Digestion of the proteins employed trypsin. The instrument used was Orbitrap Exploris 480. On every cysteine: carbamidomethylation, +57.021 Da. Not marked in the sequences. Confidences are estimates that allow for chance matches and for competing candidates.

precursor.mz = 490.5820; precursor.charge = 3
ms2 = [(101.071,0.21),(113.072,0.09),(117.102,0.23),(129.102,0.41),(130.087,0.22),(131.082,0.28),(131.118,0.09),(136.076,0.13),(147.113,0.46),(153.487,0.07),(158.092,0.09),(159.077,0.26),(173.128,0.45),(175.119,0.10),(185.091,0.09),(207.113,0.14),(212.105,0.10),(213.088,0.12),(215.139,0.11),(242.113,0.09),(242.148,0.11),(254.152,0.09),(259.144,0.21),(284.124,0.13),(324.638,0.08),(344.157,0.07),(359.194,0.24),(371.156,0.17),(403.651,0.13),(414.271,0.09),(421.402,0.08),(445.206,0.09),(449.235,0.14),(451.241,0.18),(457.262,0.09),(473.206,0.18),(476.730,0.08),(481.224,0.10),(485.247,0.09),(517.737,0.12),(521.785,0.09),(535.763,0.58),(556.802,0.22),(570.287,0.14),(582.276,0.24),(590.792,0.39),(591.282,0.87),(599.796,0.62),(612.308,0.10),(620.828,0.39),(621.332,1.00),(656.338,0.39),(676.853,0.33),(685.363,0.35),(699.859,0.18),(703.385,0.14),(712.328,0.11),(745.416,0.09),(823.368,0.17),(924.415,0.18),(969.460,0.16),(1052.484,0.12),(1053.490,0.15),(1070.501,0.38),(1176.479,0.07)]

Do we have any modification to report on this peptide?
Negative.

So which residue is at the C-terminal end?
K, lysine.

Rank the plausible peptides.
ASIQTNERPNPDK
Chance of being right: 0.99

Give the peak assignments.
y10-NH3 2+ = 591.282, y10 2+ = 599.796, y9 2+ = 535.763, y1 = 147.113, y1-H2O = 129.102, y10-H2O 2+ = 590.792, y11 2+ = 656.338, y9 = 1070.501, a2 = 131.082, b2 = 159.077, y3 = 359.194, y1-NH3 = 130.087, immonium Q = 101.071, y12 2+ = 699.859, y8 = 969.460, y9-NH3 = 1053.490, y5 = 570.287, int. PD = 213.088, int. PN = 212.105, int. PD-CO = 185.091, b3-H2O = 254.152, y8 2+ = 485.247, y8-NH3 2+ = 476.730, int. QTN = 344.157

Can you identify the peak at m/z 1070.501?
m/z 1070.501 is due to y9, that is, the last 9 residues (TNERPNPDK), charge 1+.

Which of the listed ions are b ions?
b2.